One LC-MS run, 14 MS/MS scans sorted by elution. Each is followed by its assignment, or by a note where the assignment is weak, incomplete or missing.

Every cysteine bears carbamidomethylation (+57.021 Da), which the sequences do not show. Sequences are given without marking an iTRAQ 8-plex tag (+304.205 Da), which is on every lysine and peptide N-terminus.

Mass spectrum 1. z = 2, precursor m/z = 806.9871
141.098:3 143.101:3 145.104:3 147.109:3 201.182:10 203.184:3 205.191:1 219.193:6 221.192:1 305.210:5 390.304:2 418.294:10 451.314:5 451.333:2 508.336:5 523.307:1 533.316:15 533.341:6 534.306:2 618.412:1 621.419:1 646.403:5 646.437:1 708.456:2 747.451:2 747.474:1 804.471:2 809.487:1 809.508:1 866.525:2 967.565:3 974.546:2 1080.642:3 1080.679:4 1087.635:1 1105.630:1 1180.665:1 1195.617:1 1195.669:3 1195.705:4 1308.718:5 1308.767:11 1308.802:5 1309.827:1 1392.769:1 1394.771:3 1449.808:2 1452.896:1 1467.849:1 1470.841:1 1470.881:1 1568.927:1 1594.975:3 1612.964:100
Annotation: 451.314 = y1, 508.336 = y2, 621.419 = y3, 708.456 = y4, 866.525 = y6, 967.565 = y7, 1080.642 = y8, 1195.669 = y9, 418.294 = b1, 533.316 = b2, 646.403 = b3, 747.451 = b4, 804.471 = b5, 1105.630 = b8, 974.546 = b7-H2O, 390.304 = a1, 618.412 = a3, 1612.964 = parent, 305.210 = intact tag
Proposed peptide: IDITGTSIGK
Assignment confidence: confident
Order not fixed by the main ion series: none

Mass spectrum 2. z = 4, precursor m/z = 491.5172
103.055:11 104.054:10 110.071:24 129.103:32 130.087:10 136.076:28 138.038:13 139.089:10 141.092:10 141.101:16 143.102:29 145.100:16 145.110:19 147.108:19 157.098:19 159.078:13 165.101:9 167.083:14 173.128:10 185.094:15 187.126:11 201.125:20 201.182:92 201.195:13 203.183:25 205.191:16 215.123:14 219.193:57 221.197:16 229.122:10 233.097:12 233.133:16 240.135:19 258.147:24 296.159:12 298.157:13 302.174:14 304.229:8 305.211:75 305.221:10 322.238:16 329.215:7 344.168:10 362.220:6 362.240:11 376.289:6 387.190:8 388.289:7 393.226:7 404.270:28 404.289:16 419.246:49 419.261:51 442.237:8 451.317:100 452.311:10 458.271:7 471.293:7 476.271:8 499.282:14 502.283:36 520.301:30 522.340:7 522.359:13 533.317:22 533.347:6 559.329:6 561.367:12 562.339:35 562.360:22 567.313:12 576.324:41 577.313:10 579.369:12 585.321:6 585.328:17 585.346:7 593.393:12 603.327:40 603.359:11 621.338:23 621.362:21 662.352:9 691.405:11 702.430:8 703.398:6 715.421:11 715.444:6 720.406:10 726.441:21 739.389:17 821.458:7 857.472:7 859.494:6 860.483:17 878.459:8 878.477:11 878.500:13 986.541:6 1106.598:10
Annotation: 451.317 = y1, 579.369 = y2, 726.441 = y3, 857.472 = y4, 986.541 = y5, 419.261 = b1, 520.301 = b2, 621.362 = b3, 720.406 = b4, 821.458 = b5, 878.500 = b6, 1106.598 = b8, 561.367 = y2-H2O, 562.360 = y2-NH3, 502.283 = b2-H2O, 703.398 = b4-NH3, 860.483 = b6-H2O, 104.054 = imm. M, 305.211 = intact tag
Proposed peptide: NTTVTGVEMFQK
Assignment confidence: confident
Order not fixed by the main ion series: none

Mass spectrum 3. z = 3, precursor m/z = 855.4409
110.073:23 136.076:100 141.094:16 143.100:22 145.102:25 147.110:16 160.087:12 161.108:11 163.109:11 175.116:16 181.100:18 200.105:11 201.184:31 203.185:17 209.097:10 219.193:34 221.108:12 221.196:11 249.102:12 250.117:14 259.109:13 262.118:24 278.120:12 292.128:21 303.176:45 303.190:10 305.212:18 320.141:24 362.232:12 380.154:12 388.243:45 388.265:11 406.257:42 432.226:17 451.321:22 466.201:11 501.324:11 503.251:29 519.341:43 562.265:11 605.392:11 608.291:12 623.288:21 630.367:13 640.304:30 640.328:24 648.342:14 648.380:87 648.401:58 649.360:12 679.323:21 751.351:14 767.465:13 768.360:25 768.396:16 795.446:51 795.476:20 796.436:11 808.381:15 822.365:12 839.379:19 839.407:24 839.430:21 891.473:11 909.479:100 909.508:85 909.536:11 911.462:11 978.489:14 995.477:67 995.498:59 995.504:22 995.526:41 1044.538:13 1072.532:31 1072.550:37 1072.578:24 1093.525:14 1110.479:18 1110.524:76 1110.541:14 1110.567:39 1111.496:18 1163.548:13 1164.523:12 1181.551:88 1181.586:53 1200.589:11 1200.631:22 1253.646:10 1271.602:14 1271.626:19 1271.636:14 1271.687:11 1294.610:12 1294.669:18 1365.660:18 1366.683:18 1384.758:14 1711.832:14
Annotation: 175.116 = y1, 303.176 = y2, 432.226 = y3, 503.251 = y4, 640.328 = y5, 768.360 = y6, 839.407 = y7, 995.504 = y9, 406.257 = b1, 519.341 = b2, 648.380 = b3, 795.446 = b4, 909.508 = b5, 1072.550 = b6, 1200.631 = b7, 1271.636 = b8, 1384.758 = b9, 623.288 = y5-NH3, 751.351 = y6-NH3, 822.365 = y7-NH3, 978.489 = y9-NH3, 1163.548 = y11-NH3, 501.324 = b2-H2O, 630.367 = b3-H2O, 891.473 = b5-H2O, 1253.646 = b8-H2O, 466.201 = internal QHAE, 110.073 = imm. H, 136.076 = imm. Y, 305.212 = intact tag
Proposed peptide: TLEFNYQALANGVAQHAEQR
Assignment confidence: confident
Order not fixed by the main ion series: A10-N11, G12-V13

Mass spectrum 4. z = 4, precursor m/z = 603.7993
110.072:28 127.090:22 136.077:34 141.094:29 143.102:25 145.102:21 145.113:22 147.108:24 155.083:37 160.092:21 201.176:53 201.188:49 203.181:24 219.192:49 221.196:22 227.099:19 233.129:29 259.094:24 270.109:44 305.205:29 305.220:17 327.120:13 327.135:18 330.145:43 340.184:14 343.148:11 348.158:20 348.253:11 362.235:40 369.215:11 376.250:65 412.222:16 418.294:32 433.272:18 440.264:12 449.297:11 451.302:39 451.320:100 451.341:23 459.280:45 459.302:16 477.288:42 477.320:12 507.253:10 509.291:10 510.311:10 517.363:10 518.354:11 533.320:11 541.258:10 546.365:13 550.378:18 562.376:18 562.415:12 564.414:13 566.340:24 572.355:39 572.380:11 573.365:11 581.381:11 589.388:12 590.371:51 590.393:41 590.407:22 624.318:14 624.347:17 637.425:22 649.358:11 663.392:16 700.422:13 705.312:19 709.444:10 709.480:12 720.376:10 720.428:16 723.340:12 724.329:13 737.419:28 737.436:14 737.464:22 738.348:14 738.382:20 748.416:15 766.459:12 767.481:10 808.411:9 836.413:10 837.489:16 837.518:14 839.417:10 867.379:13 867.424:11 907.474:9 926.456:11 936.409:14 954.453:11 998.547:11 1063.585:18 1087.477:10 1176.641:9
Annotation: 451.320 = y1, 566.340 = y2, 663.392 = y3, 720.428 = y4, 998.547 = y6, 362.235 = b1, 624.318 = b3, 738.382 = b4, 867.424 = b5, 954.453 = b6, 720.376 = b4-H2O, 926.456 = a6, 136.077 = imm. Y
Proposed peptide: GFDNESPYSIMFGPDK
Assignment confidence: probable
Order not fixed by the main ion series: F2-D3, P7-I10, M11-F12

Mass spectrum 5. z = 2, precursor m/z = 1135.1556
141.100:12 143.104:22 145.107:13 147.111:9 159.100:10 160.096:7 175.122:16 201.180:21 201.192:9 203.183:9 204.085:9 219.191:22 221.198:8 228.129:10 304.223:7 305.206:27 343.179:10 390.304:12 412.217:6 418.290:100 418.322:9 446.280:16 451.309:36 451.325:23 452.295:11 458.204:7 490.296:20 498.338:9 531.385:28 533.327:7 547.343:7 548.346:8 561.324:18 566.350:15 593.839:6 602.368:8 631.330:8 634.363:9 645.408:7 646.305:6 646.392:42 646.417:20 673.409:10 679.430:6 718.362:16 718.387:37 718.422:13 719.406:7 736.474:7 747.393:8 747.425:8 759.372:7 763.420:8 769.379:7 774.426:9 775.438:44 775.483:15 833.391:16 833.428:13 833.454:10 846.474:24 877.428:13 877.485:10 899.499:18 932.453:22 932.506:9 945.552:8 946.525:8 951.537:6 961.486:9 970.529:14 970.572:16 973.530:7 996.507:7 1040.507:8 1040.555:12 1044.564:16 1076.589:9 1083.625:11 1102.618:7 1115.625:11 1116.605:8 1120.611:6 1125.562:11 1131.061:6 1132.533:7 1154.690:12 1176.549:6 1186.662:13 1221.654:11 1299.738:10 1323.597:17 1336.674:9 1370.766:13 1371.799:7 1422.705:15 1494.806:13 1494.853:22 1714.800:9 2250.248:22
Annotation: 451.325 = y1, 566.350 = y2, 679.430 = y3, 899.499 = y5, 1083.625 = y7, 1154.690 = y8, 418.290 = b1, 531.385 = b2, 945.552 = b6, 390.304 = a1
Proposed peptide: IISEPTVAAIAYGLDK
Assignment confidence: possible

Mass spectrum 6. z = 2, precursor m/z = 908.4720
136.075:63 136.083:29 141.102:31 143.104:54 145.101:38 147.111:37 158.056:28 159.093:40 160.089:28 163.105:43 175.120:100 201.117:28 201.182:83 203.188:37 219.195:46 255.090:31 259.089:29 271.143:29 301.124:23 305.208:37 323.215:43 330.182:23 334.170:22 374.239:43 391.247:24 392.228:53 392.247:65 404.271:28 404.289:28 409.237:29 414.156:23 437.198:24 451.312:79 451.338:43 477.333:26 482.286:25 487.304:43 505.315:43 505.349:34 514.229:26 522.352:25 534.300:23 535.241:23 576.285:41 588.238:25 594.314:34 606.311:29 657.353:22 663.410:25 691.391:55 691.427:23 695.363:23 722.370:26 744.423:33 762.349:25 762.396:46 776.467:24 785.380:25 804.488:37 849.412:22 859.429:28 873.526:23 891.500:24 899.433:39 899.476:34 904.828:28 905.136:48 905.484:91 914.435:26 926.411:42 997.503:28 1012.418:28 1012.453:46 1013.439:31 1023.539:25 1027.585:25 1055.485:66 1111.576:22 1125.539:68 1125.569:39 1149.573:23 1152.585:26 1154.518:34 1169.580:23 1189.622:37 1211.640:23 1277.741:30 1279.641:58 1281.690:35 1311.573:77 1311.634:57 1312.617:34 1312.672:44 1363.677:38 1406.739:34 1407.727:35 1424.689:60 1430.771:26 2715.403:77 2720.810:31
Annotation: 175.120 = y1, 576.285 = y5, 762.349 = y6, 1012.453 = y8, 1125.539 = y9, 1311.634 = y10, 1424.689 = y11, 392.247 = b1, 804.488 = b4, 873.526 = b5-H2O, 477.333 = a2, 663.410 = a3, 899.476 = parent-H2O++, 136.075 = imm. Y, 159.093 = imm. W
Proposed peptide: SIWISYWSQADR
Assignment confidence: confident
Order not fixed by the main ion series: S5-Y6, S8-D11

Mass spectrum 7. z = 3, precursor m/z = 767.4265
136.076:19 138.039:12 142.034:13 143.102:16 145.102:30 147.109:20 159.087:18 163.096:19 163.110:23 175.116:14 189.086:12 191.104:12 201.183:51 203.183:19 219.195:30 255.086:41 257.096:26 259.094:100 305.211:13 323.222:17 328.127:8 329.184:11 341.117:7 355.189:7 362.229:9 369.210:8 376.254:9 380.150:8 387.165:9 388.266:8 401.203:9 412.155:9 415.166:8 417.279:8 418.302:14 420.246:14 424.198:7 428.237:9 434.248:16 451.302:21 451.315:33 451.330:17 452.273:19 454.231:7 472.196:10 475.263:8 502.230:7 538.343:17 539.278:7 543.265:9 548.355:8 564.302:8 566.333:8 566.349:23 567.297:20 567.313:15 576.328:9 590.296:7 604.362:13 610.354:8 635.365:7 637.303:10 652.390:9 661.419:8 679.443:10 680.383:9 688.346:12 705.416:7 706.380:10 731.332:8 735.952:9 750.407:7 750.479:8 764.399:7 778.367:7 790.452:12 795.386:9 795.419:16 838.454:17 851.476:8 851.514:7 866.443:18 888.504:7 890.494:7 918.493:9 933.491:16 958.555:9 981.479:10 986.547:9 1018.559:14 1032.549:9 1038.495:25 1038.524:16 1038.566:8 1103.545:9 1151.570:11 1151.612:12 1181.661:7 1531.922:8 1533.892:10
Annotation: 451.315 = y1, 566.349 = y2, 750.479 = y4, 851.514 = y5, 452.273 = b1, 567.313 = b2, 680.383 = b3, 795.419 = b4, 866.443 = b5, 661.419 = y3-H2O, 652.390 = a3, 305.211 = intact tag
Proposed peptide: FDIDANGILSVTAIDK
Assignment confidence: probable
Order not fixed by the main ion series: N6-V11, A13-I14

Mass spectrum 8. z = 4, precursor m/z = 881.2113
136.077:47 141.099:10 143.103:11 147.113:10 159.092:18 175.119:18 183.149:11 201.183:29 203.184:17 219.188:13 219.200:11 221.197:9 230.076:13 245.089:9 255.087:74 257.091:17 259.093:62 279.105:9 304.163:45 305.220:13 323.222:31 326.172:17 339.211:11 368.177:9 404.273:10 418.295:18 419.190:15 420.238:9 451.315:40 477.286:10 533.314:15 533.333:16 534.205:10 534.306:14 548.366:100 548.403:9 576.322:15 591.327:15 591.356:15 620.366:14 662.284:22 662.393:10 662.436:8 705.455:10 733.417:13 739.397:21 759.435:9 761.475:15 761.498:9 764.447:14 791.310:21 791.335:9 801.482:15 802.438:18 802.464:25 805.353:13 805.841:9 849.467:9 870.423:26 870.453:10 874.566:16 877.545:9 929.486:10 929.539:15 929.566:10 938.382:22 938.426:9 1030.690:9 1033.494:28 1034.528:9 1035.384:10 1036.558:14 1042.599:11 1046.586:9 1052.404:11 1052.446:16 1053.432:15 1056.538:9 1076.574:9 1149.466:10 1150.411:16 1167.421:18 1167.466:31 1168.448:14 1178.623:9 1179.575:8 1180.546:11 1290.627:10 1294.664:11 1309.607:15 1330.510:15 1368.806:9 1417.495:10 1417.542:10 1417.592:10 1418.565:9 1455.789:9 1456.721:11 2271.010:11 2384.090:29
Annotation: 451.315 = y1, 548.366 = y2, 339.211 = y3++, 764.447 = y4, 877.545 = y5, 801.482 = b6, 929.539 = b7, 1042.599 = b8, 1056.538 = y16-NH3++, 136.077 = imm. Y
Proposed peptide: TAGGPLQITSYDYDAPIDEYGLLSEPK
Assignment confidence: probable
Order not fixed by the main ion series: T1-L6, T9-L22
Likely interfering peptide: DGVYMYFEDNAGVIVNPK, 3+, precursor 880.46. Ions: 739.397 = b4, 874.566 = y5, 1033.494 = b6, 1309.607 = b8

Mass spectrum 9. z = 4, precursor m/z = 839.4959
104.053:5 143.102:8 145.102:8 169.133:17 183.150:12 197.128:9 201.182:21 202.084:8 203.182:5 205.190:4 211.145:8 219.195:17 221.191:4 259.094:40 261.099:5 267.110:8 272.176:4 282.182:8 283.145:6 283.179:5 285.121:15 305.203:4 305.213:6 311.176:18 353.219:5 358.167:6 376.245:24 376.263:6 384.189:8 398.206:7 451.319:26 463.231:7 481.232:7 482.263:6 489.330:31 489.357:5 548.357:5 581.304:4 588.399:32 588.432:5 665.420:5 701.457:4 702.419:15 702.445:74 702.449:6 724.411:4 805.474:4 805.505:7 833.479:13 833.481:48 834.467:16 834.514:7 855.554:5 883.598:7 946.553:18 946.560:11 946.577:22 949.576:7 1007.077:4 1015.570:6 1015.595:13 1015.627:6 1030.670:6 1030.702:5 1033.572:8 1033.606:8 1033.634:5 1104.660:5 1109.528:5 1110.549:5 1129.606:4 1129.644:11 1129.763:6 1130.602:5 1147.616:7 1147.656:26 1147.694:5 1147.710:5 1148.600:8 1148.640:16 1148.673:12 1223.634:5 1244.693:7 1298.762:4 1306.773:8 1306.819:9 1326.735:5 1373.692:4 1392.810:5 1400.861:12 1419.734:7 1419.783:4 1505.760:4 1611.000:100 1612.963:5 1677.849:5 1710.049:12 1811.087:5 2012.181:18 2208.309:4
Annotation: 451.319 = y1, 1030.702 = y3, 1129.763 = y4, 665.420 = y6++, 1400.861 = y7, 1611.000 = y9, 1710.049 = y10, 855.554 = y10++, 949.576 = y12++, 2012.181 = y13, 2208.309 = y15, 1104.660 = y15++, 376.245 = b1, 489.330 = b2, 588.399 = b3, 702.445 = b4, 833.481 = b5, 946.577 = b6, 1033.606 = b7, 1147.656 = b8, 1244.693 = b9, 1015.595 = b7-H2O, 1129.644 = b8-H2O, 1130.602 = b8-NH3, 1326.735 = b10-NH3, 169.133 = internal PV-CO, 183.150 = internal PI-CO, 197.128 = internal PV, 211.145 = internal PI, 282.182 = internal PIA, 353.219 = internal PIAA, 482.263 = internal PIAAE, 104.053 = imm. M, 305.213 = intact tag
Proposed peptide: ALVNMISNPVNSTVPIAAEVFKK
Assignment confidence: confident
Order not fixed by the main ion series: S12-T13, P15-I16, A18-E19, F21-K22

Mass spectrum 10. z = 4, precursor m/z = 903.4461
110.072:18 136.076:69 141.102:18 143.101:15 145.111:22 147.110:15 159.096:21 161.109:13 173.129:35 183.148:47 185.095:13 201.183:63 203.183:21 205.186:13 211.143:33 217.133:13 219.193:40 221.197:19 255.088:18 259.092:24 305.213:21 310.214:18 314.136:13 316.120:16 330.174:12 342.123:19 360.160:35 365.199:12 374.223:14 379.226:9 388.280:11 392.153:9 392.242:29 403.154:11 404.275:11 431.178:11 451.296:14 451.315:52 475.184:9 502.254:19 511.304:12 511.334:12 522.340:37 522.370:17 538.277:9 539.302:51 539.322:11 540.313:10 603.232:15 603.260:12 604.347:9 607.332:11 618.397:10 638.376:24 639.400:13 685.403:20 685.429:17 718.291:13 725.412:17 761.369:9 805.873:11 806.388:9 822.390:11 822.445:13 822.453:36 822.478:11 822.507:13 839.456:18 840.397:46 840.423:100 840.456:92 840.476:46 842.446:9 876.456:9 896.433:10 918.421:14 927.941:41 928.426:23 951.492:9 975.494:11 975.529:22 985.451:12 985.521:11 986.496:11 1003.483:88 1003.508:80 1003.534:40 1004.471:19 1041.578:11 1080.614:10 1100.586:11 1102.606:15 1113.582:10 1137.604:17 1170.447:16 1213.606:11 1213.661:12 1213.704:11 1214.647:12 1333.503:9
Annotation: 451.315 = y1, 685.429 = y3, 822.478 = y4, 1137.604 = y6, 805.873 = y10++, 927.941 = y12++, 985.451 = y13++, 392.242 = b1, 539.322 = b2, 638.376 = b3, 725.412 = b4, 840.456 = b5, 1003.508 = b6, 1213.661 = b8, 822.445 = b5-H2O, 310.214 = internal PIV, 475.184 = internal DPFD, 110.072 = imm. H, 136.076 = imm. Y, 305.213 = intact tag
Proposed peptide: SFVSDYPIVSIEDPFDQDDWEHYAK
Assignment confidence: confident
Order not fixed by the main ion series: P7-I8, V9-E12, P14-F15, D16-D19, W20-E21, Y23-A24

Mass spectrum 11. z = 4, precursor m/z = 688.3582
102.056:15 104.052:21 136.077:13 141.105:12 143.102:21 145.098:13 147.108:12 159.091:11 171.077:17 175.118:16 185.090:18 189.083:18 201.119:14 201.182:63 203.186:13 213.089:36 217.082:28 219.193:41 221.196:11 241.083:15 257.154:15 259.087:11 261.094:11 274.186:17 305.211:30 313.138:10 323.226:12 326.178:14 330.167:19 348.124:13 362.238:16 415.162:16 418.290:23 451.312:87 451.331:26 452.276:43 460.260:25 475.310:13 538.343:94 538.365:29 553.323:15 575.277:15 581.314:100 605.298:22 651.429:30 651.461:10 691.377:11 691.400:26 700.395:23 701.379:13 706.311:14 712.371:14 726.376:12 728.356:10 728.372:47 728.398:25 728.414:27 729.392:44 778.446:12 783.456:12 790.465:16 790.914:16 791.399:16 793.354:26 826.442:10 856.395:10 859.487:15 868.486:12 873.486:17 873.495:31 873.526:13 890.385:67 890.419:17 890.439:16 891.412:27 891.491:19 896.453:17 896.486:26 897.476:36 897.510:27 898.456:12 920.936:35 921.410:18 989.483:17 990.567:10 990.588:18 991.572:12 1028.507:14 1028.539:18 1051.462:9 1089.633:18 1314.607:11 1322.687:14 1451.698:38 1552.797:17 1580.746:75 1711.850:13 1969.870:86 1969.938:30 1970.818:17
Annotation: 175.118 = y1, 274.186 = y2, 460.260 = y4, 575.277 = y5, 706.311 = y6, 793.354 = y7, 890.419 = y8, 989.483 = y9, 418.290 = b1, 475.310 = b2, 691.400 = b4, 790.465 = b5, 990.567 = b7, 1089.633 = b8, 873.495 = b6-H2O, 104.052 = imm. M, 305.211 = intact tag, 991.572 = b7 13C
Proposed peptide: IGSEVTVVEFAPDIVPSMDGEVR
Assignment confidence: probable
Order not fixed by the main ion series: S3-E4, T6-V7, E9-I14, G20-E21

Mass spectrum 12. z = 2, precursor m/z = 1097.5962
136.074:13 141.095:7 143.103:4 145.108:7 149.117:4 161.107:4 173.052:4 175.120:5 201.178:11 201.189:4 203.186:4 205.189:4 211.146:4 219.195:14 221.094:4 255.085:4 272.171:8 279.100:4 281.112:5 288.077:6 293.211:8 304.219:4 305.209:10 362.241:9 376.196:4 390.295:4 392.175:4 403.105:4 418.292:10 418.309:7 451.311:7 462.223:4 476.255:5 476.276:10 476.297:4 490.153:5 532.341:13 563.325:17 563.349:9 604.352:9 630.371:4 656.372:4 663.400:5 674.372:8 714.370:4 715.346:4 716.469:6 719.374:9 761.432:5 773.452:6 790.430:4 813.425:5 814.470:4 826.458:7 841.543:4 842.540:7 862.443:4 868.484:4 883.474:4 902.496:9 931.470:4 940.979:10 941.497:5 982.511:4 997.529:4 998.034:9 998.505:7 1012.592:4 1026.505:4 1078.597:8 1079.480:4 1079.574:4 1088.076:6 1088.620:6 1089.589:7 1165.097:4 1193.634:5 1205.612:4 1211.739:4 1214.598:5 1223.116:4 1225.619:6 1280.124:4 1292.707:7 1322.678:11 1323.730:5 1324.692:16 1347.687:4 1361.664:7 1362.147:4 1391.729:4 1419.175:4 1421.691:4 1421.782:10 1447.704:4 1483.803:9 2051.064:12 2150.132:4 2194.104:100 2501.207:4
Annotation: 175.120 = y1, 563.325 = y5, 1078.597 = y10, 1193.634 = y11, 1292.707 = y12, 362.241 = b1, 476.276 = b2, 674.372 = b4, 773.452 = b5, 902.496 = b6, 376.196 = y3-NH3, 656.372 = b4-H2O
Proposed peptide: GNPTVEVDVTLSDGIFAR
Assignment confidence: probable
Order not fixed by the main ion series: P3-T4, V9-D13, G14-A17

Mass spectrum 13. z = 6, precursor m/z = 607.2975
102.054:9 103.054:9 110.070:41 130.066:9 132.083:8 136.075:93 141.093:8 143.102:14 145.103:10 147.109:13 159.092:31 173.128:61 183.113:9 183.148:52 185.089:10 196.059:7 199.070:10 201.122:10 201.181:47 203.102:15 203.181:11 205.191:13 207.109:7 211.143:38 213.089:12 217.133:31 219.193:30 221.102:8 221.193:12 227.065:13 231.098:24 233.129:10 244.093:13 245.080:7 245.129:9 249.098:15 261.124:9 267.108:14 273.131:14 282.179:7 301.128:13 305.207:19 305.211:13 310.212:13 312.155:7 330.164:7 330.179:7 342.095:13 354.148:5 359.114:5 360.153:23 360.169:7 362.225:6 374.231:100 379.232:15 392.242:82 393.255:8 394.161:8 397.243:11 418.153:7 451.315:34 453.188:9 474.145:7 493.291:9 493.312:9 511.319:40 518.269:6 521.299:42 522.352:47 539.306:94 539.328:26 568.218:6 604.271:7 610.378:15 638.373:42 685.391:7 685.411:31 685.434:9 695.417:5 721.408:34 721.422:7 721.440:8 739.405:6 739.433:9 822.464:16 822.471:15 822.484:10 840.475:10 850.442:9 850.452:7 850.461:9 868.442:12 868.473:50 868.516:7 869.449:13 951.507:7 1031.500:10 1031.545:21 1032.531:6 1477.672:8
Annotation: 451.315 = y1, 522.352 = y2, 685.411 = y3, 822.471 = y4, 951.507 = y5, 392.242 = b1, 539.306 = b2, 638.373 = b3, 739.433 = b4, 868.473 = b5, 1031.545 = b6, 1477.672 = b22++, 521.299 = b2-H2O, 721.422 = b4-H2O, 850.461 = b5-H2O, 511.319 = a2, 610.378 = a3, 840.475 = a5, 310.212 = internal PIV, 312.155 = internal VTE-H2O, 330.164 = internal VTE, 359.114 = internal DQD, 360.153 = internal DPF, 394.161 = internal TEY, 397.243 = internal PIVS, 453.188 = internal WEH, 474.145 = internal DQDD, 102.054 = imm. E, 110.070 = imm. H, 136.075 = imm. Y, 159.092 = imm. W, 305.211 = intact tag
Proposed peptide: SFVTEYPIVSIEDPFDQDDWEHYAK
Assignment confidence: probable
Order not fixed by the main ion series: P7-W20

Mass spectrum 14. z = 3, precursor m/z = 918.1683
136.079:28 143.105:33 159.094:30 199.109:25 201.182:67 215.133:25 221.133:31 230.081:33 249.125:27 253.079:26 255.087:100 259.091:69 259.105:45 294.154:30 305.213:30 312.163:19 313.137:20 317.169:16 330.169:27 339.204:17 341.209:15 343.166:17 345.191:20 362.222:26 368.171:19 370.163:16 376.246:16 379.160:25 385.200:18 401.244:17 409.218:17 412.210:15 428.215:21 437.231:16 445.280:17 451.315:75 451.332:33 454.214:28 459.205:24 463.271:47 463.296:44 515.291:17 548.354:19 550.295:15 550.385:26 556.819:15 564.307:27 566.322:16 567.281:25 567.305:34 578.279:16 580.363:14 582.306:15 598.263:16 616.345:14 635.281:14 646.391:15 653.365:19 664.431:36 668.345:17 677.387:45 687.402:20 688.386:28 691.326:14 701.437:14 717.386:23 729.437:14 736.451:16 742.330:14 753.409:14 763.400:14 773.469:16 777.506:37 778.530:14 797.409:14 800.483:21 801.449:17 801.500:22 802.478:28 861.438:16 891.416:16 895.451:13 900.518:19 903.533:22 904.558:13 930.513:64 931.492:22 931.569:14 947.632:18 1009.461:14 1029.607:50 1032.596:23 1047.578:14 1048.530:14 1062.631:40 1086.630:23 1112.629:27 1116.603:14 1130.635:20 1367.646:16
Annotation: 451.315 = y1, 550.385 = y2, 664.431 = y3, 777.506 = y4, 947.632 = y6, 688.386 = b4, 930.513 = b6, 1029.607 = b7, 1130.635 = b8, 445.280 = b2-H2O, 1112.629 = b8-H2O, 305.213 = intact tag
Proposed peptide: GTPQIEVTFEVDANGILNVK
Assignment confidence: probable
Order not fixed by the main ion series: G1-Q4, I5-E6, F9-N14, G15-I16

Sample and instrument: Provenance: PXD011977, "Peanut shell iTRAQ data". The sample derives from Arachis hypogaea. Recorded for this sample: run type: fraction series; material: shell; extract: high-pH reversed-phase peptide fraction; itraq channels: mixed treatment conditions. Cleavage enzyme: trypsin. These spectra were measured on TripleTOF 5600.